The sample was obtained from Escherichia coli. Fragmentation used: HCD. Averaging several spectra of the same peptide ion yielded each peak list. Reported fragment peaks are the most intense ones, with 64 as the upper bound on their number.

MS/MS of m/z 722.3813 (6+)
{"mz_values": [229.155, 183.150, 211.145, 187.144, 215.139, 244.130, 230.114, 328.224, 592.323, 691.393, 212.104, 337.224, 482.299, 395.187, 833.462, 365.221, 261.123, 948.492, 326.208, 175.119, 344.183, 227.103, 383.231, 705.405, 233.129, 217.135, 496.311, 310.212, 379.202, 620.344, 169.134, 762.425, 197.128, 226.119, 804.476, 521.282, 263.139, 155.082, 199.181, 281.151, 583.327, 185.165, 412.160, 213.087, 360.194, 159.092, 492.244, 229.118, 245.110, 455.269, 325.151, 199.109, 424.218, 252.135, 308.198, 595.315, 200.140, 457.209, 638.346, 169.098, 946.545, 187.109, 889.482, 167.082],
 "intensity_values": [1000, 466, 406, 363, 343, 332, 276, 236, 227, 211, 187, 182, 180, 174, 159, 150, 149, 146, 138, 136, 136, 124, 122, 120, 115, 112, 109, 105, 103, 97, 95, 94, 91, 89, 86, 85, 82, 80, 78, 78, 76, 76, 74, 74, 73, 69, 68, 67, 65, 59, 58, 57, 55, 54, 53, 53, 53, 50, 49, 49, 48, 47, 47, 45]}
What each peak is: 175.119 y1+ +R, 521.282 y5+, 592.323 y6+ +A, 705.405 y7+ +L, 833.462 y8+ +Q, 946.545 y9+ +L, 215.139 b2+ +TI, 197.128 b2-H2O+, 187.144 a2+, 159.092 immonium W
Match: TITPATHAISINPATGEQLSVLPWAGVDDIENALQLAAAGFR (confidence 0.60)